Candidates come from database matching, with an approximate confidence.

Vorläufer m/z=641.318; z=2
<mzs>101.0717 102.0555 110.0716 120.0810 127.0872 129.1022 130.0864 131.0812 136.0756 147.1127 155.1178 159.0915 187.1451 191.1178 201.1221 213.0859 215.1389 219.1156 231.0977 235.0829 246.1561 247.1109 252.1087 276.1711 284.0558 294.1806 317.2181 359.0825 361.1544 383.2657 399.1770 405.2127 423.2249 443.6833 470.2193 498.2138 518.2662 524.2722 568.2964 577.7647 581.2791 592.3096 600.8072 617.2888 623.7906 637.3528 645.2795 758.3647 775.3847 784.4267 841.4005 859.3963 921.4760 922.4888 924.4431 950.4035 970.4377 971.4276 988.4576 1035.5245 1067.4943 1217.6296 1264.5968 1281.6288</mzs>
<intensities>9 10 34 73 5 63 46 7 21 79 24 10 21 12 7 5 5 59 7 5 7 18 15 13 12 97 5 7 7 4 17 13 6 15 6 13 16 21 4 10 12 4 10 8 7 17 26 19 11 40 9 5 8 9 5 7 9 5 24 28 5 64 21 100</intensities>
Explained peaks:
102.06 E immonium
110.07 H immonium
120.08 F immonium
129.10 y1-H2O
130.09 y1-NH3
147.11 y1
187.15 internal IT-CO
213.09 internal TE-H2O
215.14 internal IT
219.12 a2
231.10 internal TE
247.11 b2
252.11 internal NH
276.17 y2-H2O
294.18 y2
361.15 b3
399.18 internal NHF
405.21 y3-H2O
423.22 y3
470.22 a4
498.21 b4
518.27 y8 2+
524.27 y4
581.28 b5-CH4SO
617.29 a5
637.35 y5
645.28 b5
758.36 b6
784.43 y6
841.40 b7-H2O
921.48 y7
970.44 b8-H2O
971.43 b8-NH3
988.46 b8
1035.52 y8
1281.63 parent
Possible sequences:
1. M[Oxidation]VNHFITEFK: 0.99
Modifications: oxidation on M1 | Molecular formula: C59H88N14O16S | Theoretical neutral mass: 1280.6223 Da | Intensity explained: 75% | Backbone bonds with an ion: 8 of 9 | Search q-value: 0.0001 | Neutral mass: 1280.621 Da | Residues whose order the peaks leave open: M1-V2

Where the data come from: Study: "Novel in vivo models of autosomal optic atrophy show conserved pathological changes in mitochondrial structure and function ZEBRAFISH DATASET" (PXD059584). Taxonomy: Danio rerio. Cleavage enzyme: trypsin. Mass spectrometer used: Q Exactive. Fragment peaks have been charge-reduced to 1+ wherever their charge could be determined.